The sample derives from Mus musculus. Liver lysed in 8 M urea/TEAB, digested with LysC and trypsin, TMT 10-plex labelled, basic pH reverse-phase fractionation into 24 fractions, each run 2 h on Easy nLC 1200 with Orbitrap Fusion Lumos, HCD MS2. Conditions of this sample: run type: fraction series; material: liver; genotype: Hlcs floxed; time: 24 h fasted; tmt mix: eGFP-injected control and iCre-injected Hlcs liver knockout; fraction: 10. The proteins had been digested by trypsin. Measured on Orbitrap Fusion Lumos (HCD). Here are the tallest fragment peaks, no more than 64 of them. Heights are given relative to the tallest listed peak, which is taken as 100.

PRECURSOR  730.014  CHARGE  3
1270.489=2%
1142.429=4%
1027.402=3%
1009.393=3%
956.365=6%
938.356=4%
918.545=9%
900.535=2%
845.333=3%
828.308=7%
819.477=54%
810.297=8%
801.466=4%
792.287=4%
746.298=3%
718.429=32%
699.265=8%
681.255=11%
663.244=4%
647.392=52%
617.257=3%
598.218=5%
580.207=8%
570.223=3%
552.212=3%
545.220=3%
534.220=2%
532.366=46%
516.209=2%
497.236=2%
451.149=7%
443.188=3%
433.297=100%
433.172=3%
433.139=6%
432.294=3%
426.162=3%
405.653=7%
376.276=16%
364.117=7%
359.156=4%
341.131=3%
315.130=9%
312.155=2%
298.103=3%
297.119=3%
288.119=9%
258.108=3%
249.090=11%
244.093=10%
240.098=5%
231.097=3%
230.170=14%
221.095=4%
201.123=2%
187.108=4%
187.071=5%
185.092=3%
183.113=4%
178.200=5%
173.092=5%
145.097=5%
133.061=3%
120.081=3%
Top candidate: M(ox)TDSFTEQADQVTADVGK(tmt)
Probability: 99%
Modifications: oxidation on M1 and a TMT 6/10/11-plex tag on K18
Calculated monoisotopic mass: 2187.0204 Da
Bond coverage: 16 of 17
Species: Mus musculus
Ions assigned:
- y(2), 433.30
- y(6), 819.48
- y(4), 647.39
- y(3), 532.37
- y(5), 718.43
- y(1), 376.28
- tag ion, 230.17
- b(2), 249.09
- b(6)-H2O, 681.26
- internal DQ, 244.09
- internal TAD, 288.12
- internal QAD, 315.13
- y(7), 918.55
- b(6), 699.27
- b(7)-H2O, 810.30
- b(5)-H2O, 580.21
- b(3), 364.12
- b(7), 828.31
- b(4), 451.15
- b(8), 956.37
- b(4)-H2O, 433.14
- internal TA-CO, 145.10
- internal TA, 173.09
- internal AD, 187.07
- internal EQ-H2O, 240.10
- b(5), 598.22
- b(8)-H2O, 938.36
- internal TEQ, 359.16
- b(10), 1142.43
- y(6)-H2O, 801.47
- internal VT-H2O, 183.11
- a(2), 221.10
- b(9), 1027.40
- immonium F, 120.08
- b(9)-H2O, 1009.39
- internal QADQ, 443.19
- internal EQ, 258.11
- internal TE, 231.10
- a(5), 570.22
- b(2)-CH4SO, 185.09
- b(5)-CH4SO, 534.22
- y(7)-H2O, 900.54
- b(11), 1270.49
- internal VT, 201.12